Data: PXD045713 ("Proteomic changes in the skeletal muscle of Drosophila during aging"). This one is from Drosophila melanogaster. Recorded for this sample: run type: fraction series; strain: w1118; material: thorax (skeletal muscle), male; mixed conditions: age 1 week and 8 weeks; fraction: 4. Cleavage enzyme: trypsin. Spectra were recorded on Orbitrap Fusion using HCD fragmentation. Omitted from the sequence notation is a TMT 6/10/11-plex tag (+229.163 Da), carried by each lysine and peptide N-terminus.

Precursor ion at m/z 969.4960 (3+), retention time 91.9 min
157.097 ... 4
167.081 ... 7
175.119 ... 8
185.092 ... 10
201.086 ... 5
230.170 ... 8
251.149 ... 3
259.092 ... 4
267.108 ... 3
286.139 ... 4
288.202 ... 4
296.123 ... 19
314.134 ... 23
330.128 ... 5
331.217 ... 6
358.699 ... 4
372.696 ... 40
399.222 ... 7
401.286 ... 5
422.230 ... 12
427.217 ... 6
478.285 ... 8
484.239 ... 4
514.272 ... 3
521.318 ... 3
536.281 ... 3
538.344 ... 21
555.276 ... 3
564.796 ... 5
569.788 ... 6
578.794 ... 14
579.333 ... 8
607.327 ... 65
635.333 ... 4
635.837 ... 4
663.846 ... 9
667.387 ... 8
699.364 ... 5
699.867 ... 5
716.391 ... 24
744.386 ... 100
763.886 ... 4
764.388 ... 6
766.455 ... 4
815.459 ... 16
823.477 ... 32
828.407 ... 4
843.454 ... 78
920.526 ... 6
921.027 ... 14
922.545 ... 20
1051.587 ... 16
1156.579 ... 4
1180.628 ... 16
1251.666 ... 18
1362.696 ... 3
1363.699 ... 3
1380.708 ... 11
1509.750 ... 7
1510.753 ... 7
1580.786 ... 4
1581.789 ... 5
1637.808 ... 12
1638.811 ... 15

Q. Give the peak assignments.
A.
157.10 → int(VG)
167.08 → int(PS-H2O)
175.12 → y1
185.09 → int(PS)
201.09 → int(AE)
230.17 → cleaved tag
251.15 → int(HL)
259.09 → int(EE)
267.11 → int(EH)
286.14 → int(EVG)
288.20 → y2
296.12 → int(PSE-H2O)
314.13 → int(PSE)
330.13 → int(AEE)
331.22 → b1
372.70 → b4²⁺
401.29 → y3
422.23 → b5²⁺
427.22 → int(PSEI)
478.29 → b2
484.24 → int(PSEIG)
514.27 → b7²⁺
521.32 → y4-NH3
538.34 → y4
555.28 → int(PSEIGA)
569.79 → b8-H2O²⁺
578.79 → b8²⁺
579.33 → a3
607.33 → b3
635.33 → b9²⁺
635.84 → b9²⁺+i
663.85 → b10²⁺
667.39 → y5
699.36 → b11²⁺
699.87 → b11²⁺+i
716.39 → a4
744.39 → b4
763.89 → b12²⁺
764.39 → b12²⁺+i
766.46 → y6
815.46 → a5
823.48 → y7
828.41 → b13²⁺
843.45 → b5
922.55 → y8
1051.59 → y9
1156.58 → b8
1180.63 → y10
1251.67 → y11
1362.70 → y12-H2O
1363.70 → y12-H2O+i
1380.71 → y12
1509.75 → y13
1510.75 → y13+i
1580.79 → y14
1581.79 → y14+i
1637.81 → y15
1638.81 → y15+i

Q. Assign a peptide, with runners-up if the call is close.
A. TFEHVPSEIGAEEAEEVGVEHLLR
How sure: 0.99

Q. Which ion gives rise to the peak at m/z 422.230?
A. The signal at m/z 422.230 is annotated b5²⁺: the first 5 residues (TFEHV), charge 2+.

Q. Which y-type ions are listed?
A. y1, y2, y3, y4, y5, y6, y7, y8, y9, y10, y11, y12, y13, y14 and y15.

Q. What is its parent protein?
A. 26S proteasome non-ATPase regulatory subunit 7 (Rpn8, P26270), residues 157 to 180.